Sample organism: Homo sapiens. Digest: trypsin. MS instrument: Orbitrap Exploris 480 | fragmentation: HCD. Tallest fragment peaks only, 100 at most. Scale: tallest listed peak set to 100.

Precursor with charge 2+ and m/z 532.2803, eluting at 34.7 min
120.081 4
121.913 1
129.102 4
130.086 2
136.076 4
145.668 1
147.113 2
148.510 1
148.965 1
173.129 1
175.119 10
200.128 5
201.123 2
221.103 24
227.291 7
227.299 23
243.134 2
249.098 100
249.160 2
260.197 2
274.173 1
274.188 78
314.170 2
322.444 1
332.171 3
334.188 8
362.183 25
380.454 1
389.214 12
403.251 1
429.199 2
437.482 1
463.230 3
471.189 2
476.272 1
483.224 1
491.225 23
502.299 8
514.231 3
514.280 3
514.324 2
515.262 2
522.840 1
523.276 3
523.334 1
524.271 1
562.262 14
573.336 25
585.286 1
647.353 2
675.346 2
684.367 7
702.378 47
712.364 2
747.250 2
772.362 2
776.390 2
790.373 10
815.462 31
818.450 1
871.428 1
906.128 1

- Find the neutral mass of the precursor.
  By the relation M = (m/z − 1.00728) × 2, M is 1062.546 Da.

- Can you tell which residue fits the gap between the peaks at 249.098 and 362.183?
  The interval measures 113.085 and matches leucine or isoleucine (L/I), residue mass 113.084.

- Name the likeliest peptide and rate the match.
  [Gln->pyro-Glu]-QHIEAIDVR
Assignment confidence: very high, 99%

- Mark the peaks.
  175.119 y(1), 221.103 a(2), 243.134 int. IE, 249.098 b(2), 274.188 y(2), 314.170 int. IEA, 334.188 a(3), 362.183 b(3), 389.214 y(3), 429.199 int. EAID, 463.230 a(4), 491.225 b(4), 502.299 y(4), 523.276 precursor-18^2+, 562.262 b(5), 573.336 y(5), 647.353 a(6), 675.346 b(6), 684.367 y(6)-18, 702.378 y(6), 772.362 b(7)-18, 790.373 b(7), 815.462 y(7), 871.428 b(8)-18

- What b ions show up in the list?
  b2, b3, b4, b5, b6 and b7.

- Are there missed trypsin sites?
  No.

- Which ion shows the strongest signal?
  m/z 249.098: b(2), the first 2 residues (QH), charge 1+.

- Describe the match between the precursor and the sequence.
  The m/z calculates to 532.2802, so the error is +0.2 ppm.